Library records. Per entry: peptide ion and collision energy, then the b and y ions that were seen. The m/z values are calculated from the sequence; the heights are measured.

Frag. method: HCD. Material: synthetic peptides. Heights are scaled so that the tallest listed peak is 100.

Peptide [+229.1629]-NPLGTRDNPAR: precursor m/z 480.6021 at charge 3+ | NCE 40
172.108 2 y3 2+
175.119 66 y1
229.130 3 y4 2+
246.156 3 y2
343.209 22 y3
344.213 100 b1
364.694 1 y6 2+
415.217 2 y7 2+
434.764 3 b6 2+
441.266 7 b2
457.252 35 y4
492.277 20 b7 2+
500.270 2 y9 2+
548.797 22 y10 2+
549.299 64 b8 2+
554.350 11 b3
572.279 14 y5
597.825 7 b9 2+
611.371 11 b4
633.344 7 b10 2+
712.419 2 b5
829.427 2 y7
1097.590 1 b8

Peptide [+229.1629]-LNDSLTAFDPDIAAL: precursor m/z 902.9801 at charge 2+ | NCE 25
132.102 2 y1
203.139 3 y2
274.176 5 y3
343.254 4 b1
572.324 4 b3
599.340 15 y6
714.367 5 y7
772.440 22 b5
873.488 24 b6
944.525 37 b7
1091.593 52 b8
1206.620 100 b9
1418.700 19 b11
1531.784 4 b12

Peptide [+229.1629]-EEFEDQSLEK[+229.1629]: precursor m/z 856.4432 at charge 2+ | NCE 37
359.213 72 b1
376.276 100 y1
488.255 64 b2
505.318 34 y2
618.402 21 y3
635.324 24 b3
705.434 24 y4
764.366 22 b4
833.493 25 y5
879.393 70 b5
948.520 12 y6
1007.452 10 b6
1094.484 15 b7
1207.568 3 b8
1224.631 4 y8
1336.611 7 b9
1353.674 4 y9

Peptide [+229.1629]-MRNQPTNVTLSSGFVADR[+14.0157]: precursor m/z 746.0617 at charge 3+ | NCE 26
189.135 96 y1
316.181 9 b3 2+
375.199 6 y3
380.210 10 b4 2+
474.267 10 y4
479.261 16 b6 2+
536.282 46 b7 2+
585.816 71 b8 2+
621.336 12 y5
636.340 100 b9 2+
678.357 33 y6
692.882 76 b10 2+
736.398 64 b11 2+
739.386 9 y14 2+
759.413 10 b4
765.389 42 y7
779.914 16 b12 2+
808.425 23 b13 2+
852.421 71 y8
881.959 17 b14 2+
931.493 15 b15 2+
965.505 28 y9
1024.525 63 b17 2+
1066.553 32 y10

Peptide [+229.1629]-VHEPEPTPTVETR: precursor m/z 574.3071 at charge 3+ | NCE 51
175.119 25 y1
233.652 18 b2 2+
276.167 41 y2
298.174 16 b3 2+
329.239 100 b1
346.700 15 b4 2+
351.693 1 y6 2+
405.209 5 y3
411.221 1 b5 2+
466.298 66 b2
504.278 9 y4
595.340 28 b3
605.325 14 y5
692.393 1 b4
702.378 18 y6
803.426 2 y7
821.435 1 b5
900.479 4 y8

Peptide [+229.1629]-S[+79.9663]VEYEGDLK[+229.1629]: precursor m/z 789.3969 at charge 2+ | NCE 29
376.276 37 y1
397.169 29 b1
489.360 100 y2
496.237 1 b2
604.387 7 y3
625.280 15 b3
661.408 34 y4
788.343 8 b4
790.451 20 y5
917.385 10 b5
953.514 25 y6
1082.557 18 y7
1089.434 15 b7
1181.625 15 y8
1202.518 2 b8

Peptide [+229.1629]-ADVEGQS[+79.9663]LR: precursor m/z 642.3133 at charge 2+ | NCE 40
175.119 100 y1
288.203 52 y2
301.207 22 b1
416.234 99 b2
515.303 34 b3
644.345 56 b4
701.367 30 b5
829.425 16 b6

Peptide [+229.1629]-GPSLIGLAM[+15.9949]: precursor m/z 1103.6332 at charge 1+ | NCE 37
166.053 2 y1
237.090 3 y2
287.192 18 b1
384.244 3 b2
471.276 46 b3
584.361 100 b4
697.445 48 b5
754.466 70 b6
867.550 33 b7
938.587 14 b8

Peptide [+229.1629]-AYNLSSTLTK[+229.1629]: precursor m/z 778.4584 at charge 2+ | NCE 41
301.207 88 b1
376.276 65 y1
464.271 43 b2
477.323 48 y2
578.314 100 b3
590.407 23 y3
691.398 33 b4
865.519 46 y6
966.509 24 b7
978.603 14 y7
1079.593 10 b8
1092.646 14 y8
1180.641 7 b9
1255.710 9 y9

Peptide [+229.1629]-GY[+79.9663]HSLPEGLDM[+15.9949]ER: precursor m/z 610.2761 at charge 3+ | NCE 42
175.119 18 y1
287.192 5 b1
304.162 4 y2
334.144 100 b3 2+
377.660 51 b4 2+
434.202 3 b5 2+
451.197 5 y3
481.716 2 y8 2+
530.221 15 b2
566.224 3 y4
667.280 13 b3
754.312 6 b4
865.372 5 y7
867.396 2 b5
962.425 5 y8

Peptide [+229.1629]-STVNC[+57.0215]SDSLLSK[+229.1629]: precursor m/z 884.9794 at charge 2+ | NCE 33
317.202 54 b1
376.276 74 y1
418.250 65 b2
463.308 100 y2
517.318 58 b3
576.392 53 y3
631.361 35 b4
689.476 16 y4
776.508 86 y5
791.392 17 b5
878.424 9 b6
891.535 17 y6
978.567 21 y7
993.451 61 b7
1080.483 17 b8
1138.598 16 y8
1193.567 20 b9
1252.641 26 y9
1306.651 18 b10
1351.709 9 y10
1393.683 8 b11
1452.757 8 y11

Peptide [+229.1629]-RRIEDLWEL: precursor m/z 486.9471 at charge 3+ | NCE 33
132.102 33 y1
261.145 2 y2
271.690 1 b2 2+
392.753 8 b4 2+
450.267 100 b5 2+
506.809 47 b6 2+
599.848 84 b7 2+
664.370 68 b8 2+

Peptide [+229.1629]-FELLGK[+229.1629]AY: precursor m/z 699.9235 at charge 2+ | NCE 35
182.081 1 y1
377.239 51 b1
506.281 100 b2
573.868 97 b6 2+
609.387 67 b7 2+
610.376 19 y3
619.365 81 b3
667.398 88 y4
732.449 64 b4
780.482 53 y5
789.471 21 b5
893.566 41 y6
1022.608 35 y7

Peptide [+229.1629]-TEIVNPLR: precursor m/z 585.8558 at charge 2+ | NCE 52
175.119 61 y1
288.203 2 y2
331.218 21 b1
385.256 15 y3
460.260 100 b2
499.299 4 y4
573.345 59 b3
598.367 4 y5
672.413 22 b4
711.451 5 y6
786.456 10 b5
840.494 2 y7